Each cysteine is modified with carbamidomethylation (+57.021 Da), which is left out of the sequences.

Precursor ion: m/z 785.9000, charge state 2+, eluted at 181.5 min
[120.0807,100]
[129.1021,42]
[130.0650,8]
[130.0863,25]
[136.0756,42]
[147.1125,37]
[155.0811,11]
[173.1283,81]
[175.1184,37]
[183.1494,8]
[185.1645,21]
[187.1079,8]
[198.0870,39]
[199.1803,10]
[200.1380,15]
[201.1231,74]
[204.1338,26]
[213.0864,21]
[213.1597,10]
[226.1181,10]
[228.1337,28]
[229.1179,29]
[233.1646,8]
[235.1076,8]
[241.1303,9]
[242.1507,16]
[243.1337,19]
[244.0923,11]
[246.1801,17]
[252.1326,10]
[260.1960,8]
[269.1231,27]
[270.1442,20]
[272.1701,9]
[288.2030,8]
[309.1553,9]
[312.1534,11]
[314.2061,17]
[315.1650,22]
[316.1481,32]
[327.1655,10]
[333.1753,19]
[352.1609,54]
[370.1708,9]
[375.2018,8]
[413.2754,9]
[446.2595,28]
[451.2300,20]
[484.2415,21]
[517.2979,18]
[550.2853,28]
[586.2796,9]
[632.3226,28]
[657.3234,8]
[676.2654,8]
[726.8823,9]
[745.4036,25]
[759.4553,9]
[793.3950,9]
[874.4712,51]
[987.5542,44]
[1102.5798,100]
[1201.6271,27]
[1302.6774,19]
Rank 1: (+43.01)-GPATVDLELDALEGK (confidence 0.99)
Theoretical neutral mass: 1569.7886 Da; Source protein: Zinc finger and BTB domain-containing protein 10 (ZBTB10, Q96DT7); Protein's organism: Homo sapiens; Precursor neutral mass: 1569.785 Da
Peak assignments: y(1) at 147.1125, y(2) at 204.1338, y(3) at 333.1753, y(4) at 446.2595, y(5) at 517.2979, y(6) at 632.3226, y(7) at 745.4036, y(11) at 1201.6271, y(12) at 1302.6774, b(2) at 198.0870, b(3) at 269.1231, b(4) at 370.1708, y(1)-H2O at 129.1021, y(1)-NH3 at 130.0863, y(2)-NH3 at 187.1079, y(3)-H2O at 315.1650, y(3)-NH3 at 316.1481, y(14)-H2O 2+ at 726.8823, b(4)-H2O at 352.1609, b(5)-H2O at 451.2300, a(3) at 241.1303, internal TV-CO at 173.1283, internal TV at 201.1231, internal DL at 229.1179, internal LE at 243.1337, internal PAT-H2O at 252.1326, internal PAT at 270.1442, internal PATVD at 484.2415

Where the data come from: Species sampled: Homo sapiens. The protein sample was treated with trypsin for digestion. For these spectra the fragmentation method was HCD.